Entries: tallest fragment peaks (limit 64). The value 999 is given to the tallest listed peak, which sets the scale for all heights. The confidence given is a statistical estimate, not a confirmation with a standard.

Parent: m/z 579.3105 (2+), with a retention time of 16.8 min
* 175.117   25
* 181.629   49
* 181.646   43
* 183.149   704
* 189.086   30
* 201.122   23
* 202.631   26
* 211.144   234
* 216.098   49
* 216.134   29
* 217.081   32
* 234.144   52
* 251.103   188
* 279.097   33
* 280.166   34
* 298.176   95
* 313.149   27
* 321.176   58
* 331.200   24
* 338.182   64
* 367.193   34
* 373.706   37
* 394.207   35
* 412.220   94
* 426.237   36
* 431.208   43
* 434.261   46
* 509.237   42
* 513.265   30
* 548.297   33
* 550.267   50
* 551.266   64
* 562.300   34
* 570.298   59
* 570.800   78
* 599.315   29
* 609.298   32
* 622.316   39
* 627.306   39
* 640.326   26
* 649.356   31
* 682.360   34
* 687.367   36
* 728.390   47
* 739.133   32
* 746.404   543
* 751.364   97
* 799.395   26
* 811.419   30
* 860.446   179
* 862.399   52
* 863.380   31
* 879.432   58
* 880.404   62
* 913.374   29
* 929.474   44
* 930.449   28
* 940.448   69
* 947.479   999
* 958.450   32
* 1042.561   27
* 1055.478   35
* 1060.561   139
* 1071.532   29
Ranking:
1. PISNPTNLSSK, probability 0.99
Mods: none; Calculated mass: 1156.6088 Da; Mass error: -2.0 ppm; Matched intensity: 69%; Cleavages seen: 8 of 10; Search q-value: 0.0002; Species: Saccharomyces cerevisiae; Residues the ladder does not order: T6-N7, S10-K11
Fragment ions: 183.149 (a2), 201.122 (int. IS), 211.144 (b2), 216.098 (int. TN), 216.134 (y2-H2O), 234.144 (y2), 280.166 (b3-H2O), 298.176 (b3), 313.149 (int. NPT), 321.176 (y3), 373.706 (y7^2+), 394.207 (b4-H2O), 412.220 (b4), 426.237 (int. PTNL), 434.261 (y4), 513.265 (int. PTNLS), 570.800 (precursor-NH3^2+), 649.356 (y6), 728.390 (y7-H2O), 746.404 (y7), 860.446 (y8), 929.474 (y9-H2O), 930.449 (y9-NH3), 947.479 (y9), 1042.561 (y10-H2O), 1060.561 (y10)

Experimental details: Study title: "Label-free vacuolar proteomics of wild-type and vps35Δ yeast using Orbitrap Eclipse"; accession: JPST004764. Organism(s): Saccharomyces cerevisiae. Conditions of this sample: strain: BY4741; material: isolated vacuoles; genotype: vps35 deletion; time: stationary phase. Proteins were digested with trypsin. Fragmentation was carried out by HCD, with Orbitrap Eclipse as the instrument.